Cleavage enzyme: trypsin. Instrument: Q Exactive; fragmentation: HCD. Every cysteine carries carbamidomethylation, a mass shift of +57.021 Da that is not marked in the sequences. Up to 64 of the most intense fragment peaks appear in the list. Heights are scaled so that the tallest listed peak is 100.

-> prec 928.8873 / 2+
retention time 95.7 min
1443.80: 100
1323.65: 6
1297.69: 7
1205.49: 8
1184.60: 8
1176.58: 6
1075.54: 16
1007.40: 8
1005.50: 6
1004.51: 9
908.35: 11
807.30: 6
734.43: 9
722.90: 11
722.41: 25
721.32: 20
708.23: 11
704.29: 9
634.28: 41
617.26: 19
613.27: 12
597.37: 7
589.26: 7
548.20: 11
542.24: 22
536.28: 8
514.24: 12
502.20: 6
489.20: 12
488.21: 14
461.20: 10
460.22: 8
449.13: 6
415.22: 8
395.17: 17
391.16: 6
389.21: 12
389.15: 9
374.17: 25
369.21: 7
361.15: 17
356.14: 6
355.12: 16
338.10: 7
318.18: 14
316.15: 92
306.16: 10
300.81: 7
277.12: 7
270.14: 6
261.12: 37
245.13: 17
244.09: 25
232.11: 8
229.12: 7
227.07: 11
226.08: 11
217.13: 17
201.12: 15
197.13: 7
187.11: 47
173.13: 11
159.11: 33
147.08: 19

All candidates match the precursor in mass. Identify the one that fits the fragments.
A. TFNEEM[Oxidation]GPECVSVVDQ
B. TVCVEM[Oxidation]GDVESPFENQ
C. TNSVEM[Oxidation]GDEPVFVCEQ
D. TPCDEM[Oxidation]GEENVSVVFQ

B fits best. Match counts for b and y ions: 1 for A, 9 for B, 1 for C and 1 for D.

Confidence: 0.99
Fragment ions: {"y1": 147.08, "y2": 261.12, "y5": 634.28, "y6": 721.32, "b2": 201.12, "b3": 361.15, "b4": 460.22, "b5": 589.26, "b8": 908.35, "y2-NH3": 244.09, "y5-NH3": 617.26, "y6-NH3": 704.29, "b11-H2O": 1205.49, "a2": 173.13, "int. PFE": 374.17, "int. CVE": 389.15, "int. FEN": 391.16, "int. EM[Oxidation]GD": 449.13, "int. ESPF": 461.20, "int. PFEN": 488.21}
Another precursor seems to contribute: SVEVPEELQLHSHLLK (2+), giving b2 187.11, b3 316.15, b4 415.22, y5 597.37, y6 734.43, y12 1443.80